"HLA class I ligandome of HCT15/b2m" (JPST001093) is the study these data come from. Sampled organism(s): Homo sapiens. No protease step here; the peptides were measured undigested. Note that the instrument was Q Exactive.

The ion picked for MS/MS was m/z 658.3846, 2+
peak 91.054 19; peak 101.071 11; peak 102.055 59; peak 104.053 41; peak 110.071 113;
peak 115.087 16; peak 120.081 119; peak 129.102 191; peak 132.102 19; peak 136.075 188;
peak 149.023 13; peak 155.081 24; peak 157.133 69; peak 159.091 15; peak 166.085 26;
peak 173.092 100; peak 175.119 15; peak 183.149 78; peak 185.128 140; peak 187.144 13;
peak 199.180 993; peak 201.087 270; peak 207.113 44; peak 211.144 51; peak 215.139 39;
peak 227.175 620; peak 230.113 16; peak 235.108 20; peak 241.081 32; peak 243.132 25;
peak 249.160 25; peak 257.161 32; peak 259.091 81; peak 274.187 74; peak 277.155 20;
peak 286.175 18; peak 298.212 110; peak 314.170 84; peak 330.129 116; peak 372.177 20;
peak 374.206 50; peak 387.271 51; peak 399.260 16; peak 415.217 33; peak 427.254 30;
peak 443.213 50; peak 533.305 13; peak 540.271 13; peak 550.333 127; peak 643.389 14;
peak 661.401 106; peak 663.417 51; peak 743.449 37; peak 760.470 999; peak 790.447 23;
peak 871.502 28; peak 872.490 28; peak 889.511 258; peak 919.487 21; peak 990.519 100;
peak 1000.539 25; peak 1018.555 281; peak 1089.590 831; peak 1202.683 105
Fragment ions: y2 +RV (274.19) | y3 +I (387.27) | y4 +Y (550.33) | y5 +I (663.42) | y6 +P (760.47) | y7 +E (889.51) | y8 +E (1018.56) | y9 +A (1089.59) | y10 +L (1202.68) | b2 +IL (227.18) | b3 +A (298.21) | b4 +E (427.25) | y2-NH3 (257.16) | y4-NH3 (533.31) | y6-NH3 (743.45) | y7-H2O (871.50) | y7-NH3 (872.49) | y8-H2O (1000.54) | a2 (199.18) | a4 (399.26) | internal LA-CO (157.13) | internal AE-CO (173.09) | internal PI-CO (183.15) | internal LA (185.13) | internal AE (201.09) | internal PI (211.14) | internal EE-H2O (241.08) | internal IY-CO (249.16) | internal EE (259.09) | internal IY (277.16) | internal LAE (314.17) | internal AEE (330.13) | internal PIY (374.21) | internal LAEE (443.21) | internal PIYIR (643.39) | immonium E (102.06) | immonium Y (136.08)
Interpretation: ILAEEPIYIRV
Confidence: very high
Matched intensity: 85% | Bonds covered: 9 of 10 | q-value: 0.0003 | Protein match: NACHT, LRR and PYD domains-containing protein 2 (NLRP2, Q9NX02)